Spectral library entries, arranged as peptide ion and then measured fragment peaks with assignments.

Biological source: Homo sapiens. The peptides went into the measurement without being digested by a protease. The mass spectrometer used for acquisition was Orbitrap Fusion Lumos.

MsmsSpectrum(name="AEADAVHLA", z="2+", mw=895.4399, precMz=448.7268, mz=np.array([102.055,104.071,110.072,116.071,120.081,122.081,129.103,136.076,141.066,155.082,156.066,159.077,171.113,173.093,173.129,178.153,184.074,187.072,200.092,200.140,201.088,201.124,203.140,213.124,223.156,226.119,226.156,237.135,240.135,251.151,253.131,258.109,272.125,285.229,298.104,308.173,310.166,313.169,322.189,328.177,328.213,330.144,340.199,341.147,345.182,350.220,357.178,365.146,369.142,387.152,395.205,401.179,412.234,421.258,423.200,430.208,430.245,439.268,466.242,494.237,498.232,502.925,508.253,508.289,510.305,513.813,528.494,536.284,559.576,569.307,579.327,585.340,587.260,597.302,605.270,607.322,623.280,623.372,625.333,636.027,638.365,655.398,668.378,678.360,695.394,696.370,697.438,704.414,711.419,718.355,736.366,767.444,795.439,807.403,825.414,861.473,895.462,895.503,907.935,927.551]), height=np.array([14.40,7.40,13.88,2.10,4.92,7.09,32.15,5.09,1.44,22.96,1.64,2.22,1.38,87.11,1.24,6.45,1.28,2.70,1.66,2.56,67.58,3.71,2.48,3.21,2.68,1.35,2.22,6.79,1.43,14.09,1.26,3.75,4.74,1.44,3.31,7.62,3.60,2.58,1.55,3.36,7.21,1.38,47.46,1.54,3.49,2.58,1.53,3.81,3.33,1.35,1.90,4.21,2.14,4.86,13.04,2.60,2.29,10.42,16.86,40.11,2.06,1.37,1.29,2.69,15.59,1.79,1.55,11.34,1.54,2.04,11.69,1.37,1.37,13.46,4.76,39.48,3.06,1.27,33.74,1.29,1.57,1.40,2.68,3.14,2.35,100.00,1.93,1.41,1.49,1.28,2.19,2.04,5.09,7.12,8.34,6.51,5.51,12.88,1.44,4.11]), assignment=["imm E","","imm H","","","","","","","","","int AD-CO","int AV","a(2)","","","","int AD","","","b(2)","","y(2)","","int HL-CO","","","int VH","","int HL","","int ADA","b(3)","","","int AVH","","y(6)²⁺","y(3)-H2O","","","","y(3)","","","int VHL","int ADAV","","b(4)-H2O","b(4)","","","","y(4)-H2O","int DAVH","","","y(4)","","","","","","","y(5)","","","","","","","","","","","y(6)-H2O","","","y(6)","","","","","y(7)-H2O","","y(7)","","","","","","","","b(8)","y(8)","","","","",""])
Chance of being right: 99%

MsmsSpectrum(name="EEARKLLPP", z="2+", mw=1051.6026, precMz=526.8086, mz=np.array([116.071,129.103,178.151,184.074,213.124,326.209,582.411,614.328,679.464,709.402,726.428,727.413,794.490,794.529,796.470,806.457,812.502,822.486,824.468,840.496,891.544,909.554,919.539,923.569,937.549,955.559,1034.603,1052.613]), height=np.array([2.25,2.98,1.05,3.27,57.57,1.25,2.33,1.48,1.95,4.27,1.03,5.87,4.34,4.97,4.05,3.27,16.24,8.30,6.45,100.00,5.93,20.08,10.99,1.80,22.30,3.76,8.15,83.74]), assignment=["y(1)","","","","y(2)","y(3)","","b(5)","","b(6)-H2O","","b(6)","","y(7)","","","a(7)","b(7)-H2O","","b(7)","","a(8)","b(8)-H2O","y(8)","b(8)","","","p"])
Chance of being right: 98%

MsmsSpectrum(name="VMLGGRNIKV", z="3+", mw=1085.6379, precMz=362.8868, mz=np.array([104.053,110.097,118.087,129.103,143.118,147.113,155.118,158.100,171.114,172.116,178.152,183.113,203.122,217.138,229.156,231.117,245.133,246.182,254.126,271.152,368.169,384.237,385.196,436.232,453.259,464.227,470.285,481.254,498.280,515.278,515.307,566.343,569.354,583.370,587.365,594.339,601.327,609.350,611.365,626.376,629.321,629.373,644.387,686.434,714.411,725.447,726.429,739.461,742.406,743.455,749.446,757.471,759.432,820.519,838.530,839.514,856.540,866.523,870.501,888.512,969.570,987.581]), height=np.array([11.99,3.67,3.14,35.13,1.40,1.81,50.39,2.54,1.43,10.38,1.68,1.10,39.72,41.16,3.02,6.12,3.63,8.44,1.35,3.03,2.95,3.48,5.66,1.40,2.62,1.64,15.71,4.54,26.98,1.07,1.97,1.72,8.09,36.79,1.10,1.67,1.69,2.16,23.02,82.67,6.76,1.11,15.34,5.69,14.23,3.83,8.61,30.69,6.81,100.00,1.13,27.32,2.91,1.51,5.23,3.02,50.20,1.64,3.30,9.14,2.25,6.90]), assignment=["imm M","","y(1)","","","","","","","","","","a(2)","","y(2)-NH3","b(2)","","y(2)","","int GGR","","int RNI","int GGRN","","","","","","","","","","","","","","","","","","","","","y(6)","","","y(7)-NH3","","","y(7)","","","","","","y(8)-NH3","y(8)","","","","b(9)","y(9)"])
Chance of being right: 99%

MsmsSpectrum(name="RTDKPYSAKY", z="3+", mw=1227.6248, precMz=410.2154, mz=np.array([115.087,119.050,123.045,129.103,136.076,147.045,147.113,157.109,159.077,161.003,162.999,165.055,178.153,181.134,182.082,200.140,214.131,218.151,222.010,223.003,223.167,226.120,233.093,233.130,241.131,258.157,261.124,261.156,275.184,284.173,287.173,293.151,301.200,304.130,305.183,310.178,314.994,315.997,316.989,329.158,330.146,348.157,356.158,373.185,381.215,390.211,401.184,404.214,404.876,419.194,425.264,441.006,450.237,468.247,469.744,483.270,484.254,501.280,501.774,547.290,565.301,570.302,570.338,572.318,580.323,585.304,588.312,598.334,613.300,614.285,615.360,624.312,631.311,641.340,659.350,664.344,711.339,716.377,728.365,733.402,761.397,804.441,820.435,830.420,848.430,873.461,874.449,891.471,901.455,902.445,919.467,936.494,937.483,1029.552,1031.539,1047.562,1065.573,1182.631,1211.612,1228.636]), height=np.array([1.76,2.67,1.81,100.00,75.29,2.15,3.08,3.08,1.62,11.94,3.11,29.91,2.64,1.61,43.16,15.72,2.11,2.04,3.86,5.51,1.75,7.40,1.61,17.70,1.97,6.02,8.25,1.73,3.28,2.01,6.87,3.81,7.35,4.19,4.27,18.71,3.82,11.63,12.29,2.06,2.45,9.39,7.72,76.81,5.99,19.82,6.64,4.72,2.97,7.21,3.11,5.10,6.98,27.27,1.60,19.31,15.92,79.15,3.30,8.62,5.86,2.31,5.39,4.81,3.90,1.73,2.54,22.41,3.37,2.55,2.92,2.68,29.98,5.39,3.71,5.27,9.95,4.79,52.88,56.20,18.98,7.91,3.06,15.56,15.10,9.63,2.33,59.67,7.29,1.87,36.62,10.39,2.52,3.73,2.19,37.04,86.52,12.66,28.81,91.65]), assignment=["","","","","imm Y","","","","int SA","","","","","","y(1)","int AK","","","","","","","","int PY-CO","b(2)-NH3","b(2)","int PY","","","","int SAK","y(2)-NH3","","","","y(2)","","","","","int PYS-H2O","int PYS","b(3)-NH3","b(3)","y(3)","","","p-H2O³⁺","","int PYSA","","","y(4)-H2O","y(4)","","b(4)-H2O","b(4)-NH3","b(4)","","int PYSAK","","","a(5)","","b(5)-H2O","","","b(5)","y(5)-H2O","y(5)-NH3","","","y(5)","","","","y(6)-NH3","","y(6)","a(6)","b(6)","","a(7)","b(7)-H2O","b(7)","","","a(8)","b(8)-H2O","b(8)-NH3","b(8)","","","b(9)-H2O","","b(9)","","","","p"])
Chance of being right: 99%

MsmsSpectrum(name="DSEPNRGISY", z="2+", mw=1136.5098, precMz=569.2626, mz=np.array([102.055,110.072,120.081,129.103,130.050,136.076,159.113,165.055,175.072,178.151,182.082,185.056,187.108,199.072,203.067,205.119,223.109,251.104,269.114,314.100,332.110,510.316,537.316,538.312,595.323,607.333,625.345,625.733,643.355,649.345,699.309,709.367,736.379,750.344,750.405,754.388,756.331,785.439,788.409,806.419,821.382,841.420,851.404,868.409,869.415,879.446,886.485,917.452,928.453,932.470,934.466,935.462,938.435,949.481,950.483,956.447,1032.480,1072.566,1136.564]), height=np.array([4.59,1.93,1.24,9.70,1.51,5.54,6.99,2.37,4.77,2.61,12.14,5.11,3.68,3.23,4.89,1.14,2.17,1.44,17.70,9.70,1.44,1.66,1.02,1.98,1.21,1.41,5.62,1.07,1.01,2.96,1.64,3.03,2.55,1.30,2.40,1.77,5.70,1.47,1.56,100.00,4.43,15.91,2.54,1.34,26.71,3.35,3.29,2.57,1.86,2.84,1.87,7.58,3.70,2.14,13.85,12.11,1.38,3.15,8.53]), assignment=["imm E","","","","","imm Y","","","a(2)","","y(1)","b(2)-H2O","","","b(2)","","","y(2)-H2O","y(2)","b(3)-H2O","b(3)","","","int PNRGI","y(5)","","int PNRGIS","","","","b(6)","y(6)","","","","","b(7)","","y(7)-H2O","y(7)","","a(8)","b(8)-H2O","","b(8)","","","y(8)-H2O","a(9)","","","y(8)","b(9)-H2O","","","b(9)","","",""])
Chance of being right: 99%

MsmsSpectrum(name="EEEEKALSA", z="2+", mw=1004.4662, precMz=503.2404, mz=np.array([102.055,120.081,122.082,129.066,129.103,131.082,159.077,167.082,168.066,173.093,177.088,178.151,195.077,201.088,201.124,213.088,213.124,226.156,231.098,240.135,241.083,258.145,259.093,272.162,290.172,299.063,313.224,314.136,329.183,352.116,369.178,370.126,382.188,382.246,387.189,388.136,400.257,409.126,415.038,424.257,440.215,442.268,445.769,454.242,458.226,458.660,471.293,485.231,489.305,494.201,499.169,511.289,529.299,553.301,562.744,571.310,600.338,613.341,618.348,622.321,627.264,640.332,645.275,657.952,658.343,670.307,678.689,680.290,682.344,687.414,696.288,698.302,700.351,711.369,711.423,716.312,729.380,740.348,747.391,765.286,765.377,767.323,783.392,785.334,791.469,793.375,801.404,811.386,828.415,829.396,858.421,876.433,877.652,880.406,898.418,934.324,986.529,1005.361,1005.560,1138.175]), height=np.array([17.07,3.36,3.14,3.18,38.99,3.15,10.02,3.27,2.47,2.53,100.00,11.46,13.82,4.75,4.77,22.96,2.42,2.47,31.27,5.01,48.22,5.88,22.02,2.45,4.44,4.64,7.79,3.45,3.42,2.66,4.28,10.41,3.80,3.89,2.78,2.52,7.42,2.91,2.84,2.43,7.21,7.37,3.12,3.47,8.89,3.15,3.69,5.22,21.85,3.61,8.44,4.45,7.15,17.66,3.35,18.41,8.56,3.26,29.03,4.09,19.02,14.31,3.56,4.33,11.93,5.36,2.43,30.40,7.58,2.41,3.57,97.90,2.83,4.09,2.70,13.87,16.66,2.86,61.38,2.67,2.47,4.71,14.75,5.83,2.41,20.21,4.68,79.10,3.12,16.47,3.97,6.47,2.61,10.96,23.25,10.53,9.13,37.45,17.19,6.72]), assignment=["a(1)","","","","","","y(2)-H2O","","","","y(2)","","","","int LS","","","","a(2)","int EK-H2O","b(2)-H2O","int EK","b(2)","y(3)-H2O","y(3)","","int KAL","b(5)-H2O²⁺","int EKA","","int EEK-H2O","b(3)-H2O","","","int EEK","b(3)","int KALS","","","","","int EKAL","","","int EEKA","","y(5)-H2O","","y(5)","","b(4)-H2O","","","","","","y(6)-H2O","","y(6)","","b(5)-H2O","","b(5)","","","","","","","","","b(6)-H2O","","","","b(6)","y(7)-H2O","","y(7)","","","","","","","","a(7)","b(7)-H2O","","b(7)","y(8)-H2O","y(8)","","","b(8)-H2O","","","","",""])
Chance of being right: 99%